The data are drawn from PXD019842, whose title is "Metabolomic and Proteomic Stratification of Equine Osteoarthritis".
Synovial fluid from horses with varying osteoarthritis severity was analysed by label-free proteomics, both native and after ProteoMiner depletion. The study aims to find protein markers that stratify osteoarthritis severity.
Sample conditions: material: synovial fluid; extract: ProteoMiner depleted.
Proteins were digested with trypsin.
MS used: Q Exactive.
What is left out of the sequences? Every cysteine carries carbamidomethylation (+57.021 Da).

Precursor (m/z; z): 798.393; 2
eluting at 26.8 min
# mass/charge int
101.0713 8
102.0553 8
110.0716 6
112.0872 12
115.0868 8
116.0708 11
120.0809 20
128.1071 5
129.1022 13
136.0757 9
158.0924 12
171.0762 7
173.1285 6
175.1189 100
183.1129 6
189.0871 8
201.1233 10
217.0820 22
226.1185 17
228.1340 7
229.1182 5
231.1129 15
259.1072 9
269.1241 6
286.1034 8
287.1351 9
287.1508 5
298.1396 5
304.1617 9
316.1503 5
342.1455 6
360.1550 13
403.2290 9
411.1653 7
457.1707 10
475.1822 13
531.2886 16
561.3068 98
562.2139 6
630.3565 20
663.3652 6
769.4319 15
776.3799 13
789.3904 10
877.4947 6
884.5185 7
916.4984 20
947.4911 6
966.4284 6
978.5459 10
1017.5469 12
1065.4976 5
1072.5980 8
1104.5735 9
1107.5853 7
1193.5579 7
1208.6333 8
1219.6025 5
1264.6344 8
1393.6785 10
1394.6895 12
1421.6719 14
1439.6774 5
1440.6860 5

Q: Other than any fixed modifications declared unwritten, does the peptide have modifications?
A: Yes, it has cyclisation to pyroglutamate on the N-terminus.

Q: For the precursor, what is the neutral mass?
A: 1594.771 Da, from (m/z − 1.00728) × 2.

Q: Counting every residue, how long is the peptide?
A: It has 13 residues.

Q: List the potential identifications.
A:
1) (pyro)-QFTDSTFRVQVER (0.99)

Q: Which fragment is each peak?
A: imm. Q = 101.0713; imm. E = 102.0553; imm. R-NH3 = 112.0872; imm. F = 120.0809; y1-NH3 = 158.0924; internal ST-H2O = 171.0762; y1 = 175.1189; internal ST = 189.0871; internal VE-CO = 201.1233; internal TD = 217.0820; internal VQ = 228.1340; internal VE = 229.1182; a2 = 231.1129; b2 = 259.1072; y2-NH3 = 287.1351; y2 = 304.1617; b3-H2O = 342.1455; b3 = 360.1550; y3 = 403.2290; b4-H2O = 457.1707; b4 = 475.1822; y4 = 531.2886; y9²⁺ = 561.3068; b5 = 562.2139; y5 = 630.3565; y6-NH3 = 769.4319; p-H2O²⁺ = 789.3904; y7-NH3 = 916.4984; b8 = 966.4284; y8-NH3 = 1017.5469; b9 = 1065.4976; y9-NH3 = 1104.5735; b10 = 1193.5579; y10-NH3 = 1219.6025; a12 = 1393.6785; a12 13C = 1394.6895; b12 = 1421.6719

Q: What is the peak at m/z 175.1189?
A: Assignment for m/z 175.1189: y1, i.e. the last residue (R), charge 1+.

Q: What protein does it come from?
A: Ceruloplasmin (CP, F6PQ46), residues 786 to 798.

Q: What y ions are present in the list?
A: y1, y2, y3, y4, y5 and y9.

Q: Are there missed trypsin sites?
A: 1 in total, after R8.